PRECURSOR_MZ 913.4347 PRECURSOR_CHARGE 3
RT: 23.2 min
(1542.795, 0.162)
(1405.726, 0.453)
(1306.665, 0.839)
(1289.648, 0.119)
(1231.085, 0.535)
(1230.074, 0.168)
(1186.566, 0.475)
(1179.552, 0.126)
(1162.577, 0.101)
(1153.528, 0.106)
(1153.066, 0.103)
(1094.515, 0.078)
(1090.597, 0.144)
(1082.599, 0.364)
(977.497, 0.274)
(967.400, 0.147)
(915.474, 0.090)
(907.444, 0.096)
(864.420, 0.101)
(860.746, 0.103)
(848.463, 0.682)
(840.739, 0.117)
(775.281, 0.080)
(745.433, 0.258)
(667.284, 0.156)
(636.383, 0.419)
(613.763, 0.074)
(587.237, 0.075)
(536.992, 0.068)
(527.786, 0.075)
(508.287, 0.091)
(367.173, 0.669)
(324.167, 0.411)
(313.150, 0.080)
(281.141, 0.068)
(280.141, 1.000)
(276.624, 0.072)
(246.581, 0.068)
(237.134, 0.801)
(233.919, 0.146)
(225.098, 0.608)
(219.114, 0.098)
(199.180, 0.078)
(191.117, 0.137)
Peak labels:
| m/z | ion |
|---|---|
| 280.141 | b2 |
| 1306.665 | y11 |
| 237.134 | int HV |
| 848.463 | y7 |
| 367.173 | b3 |
| 225.098 | int HS |
| 1186.566 | y21^2+ |
| 1405.726 | y12 |
| 636.383 | y5 |
| 324.167 | int HVS |
| 977.497 | y8 |
| 1230.074 | y22^2+ |
| 1542.795 | y13 |
| 667.284 | b12^2+ |
| 1090.597 | y9 |
| 1289.648 | y11-NH3 |
| 508.287 | y4 |
| 313.150 | int PSGA |
| 1094.515 | y19^2+ |
Sequence: (carb)-VHSPSGAVEEC(cam)HVSELEPDKYAVR
Estimated probability: 99%
Formula: C116H180N34O41S; Precursor mass error: +2.1 ppm; Intensity explained: 70%; Protein: Filamin-B (FLNB, O75369); Protein positions: 2323-2346; Protein's organism: Homo sapiens; Order taken from the database: V1-H2, P4-S5, G6-C11, S14-E15, P18-D19, Y21-R24

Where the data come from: Biological source: Homo sapiens. Experimental condition: material: lung tissue; clinical group: lung squamous cell carcinoma tumor; method: label-free LC-MS/MS, Q Exactive, basic reversed-phase fractionation; fraction: bRPLC fraction 07. Digestion of the proteins employed trypsin. Tandem mass spectra were obtained by HCD.